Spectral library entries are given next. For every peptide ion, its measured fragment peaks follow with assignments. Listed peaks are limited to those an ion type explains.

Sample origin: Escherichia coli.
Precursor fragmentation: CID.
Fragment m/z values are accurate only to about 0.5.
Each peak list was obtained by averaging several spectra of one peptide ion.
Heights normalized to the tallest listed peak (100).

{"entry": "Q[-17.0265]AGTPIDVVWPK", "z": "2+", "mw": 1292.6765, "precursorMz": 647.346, "productMz": [244.10, 313.10, 323.10, 341.00, 430.20, 477.30, 529.30, 533.30, 547.30, 551.20, 628.50, 638.20, 743.40, 846.20, 864.20, 953.30], "I": [13, 3, 10, 37, 45, 42, 8, 5, 3, 17, 9, 50, 20, 3, 45, 100], "label": ["y2", "a4", "b4-H2O", "b4", "y3", "y8²⁺", "y4", "b6-H2O", "y10-H2O²⁺", "b6", "y5", "precursor-H2O²⁺", "y6", "b9-H2O", "b9", "y8"]}
ID confidence: 0.99

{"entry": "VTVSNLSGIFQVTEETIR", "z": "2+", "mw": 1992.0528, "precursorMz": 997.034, "productMz": [389.30, 518.20, 647.30, 648.30, 748.30, 749.30, 847.30, 848.20, 871.30, 957.30, 975.40, 976.50, 1122.40, 1123.40, 1235.60, 1236.70, 1245.50, 1292.50, 1293.50, 1379.60, 1380.50, 1458.60, 1492.70], "I": [7, 16, 16, 8, 63, 21, 35, 11, 14, 10, 34, 22, 100, 58, 12, 10, 10, 37, 33, 41, 35, 7, 7], "label": ["y3", "y4", "y5", "y5 iso1", "y6", "y6 iso1", "y7", "y7 iso1", "b9", "y8-H2O", "y8", "y8 iso1", "y9", "y9 iso1", "y10", "y10 iso1", "b12", "y11", "y11 iso1", "y12", "y12 iso1", "b14-NH3", "y13"]}
ID confidence: 0.99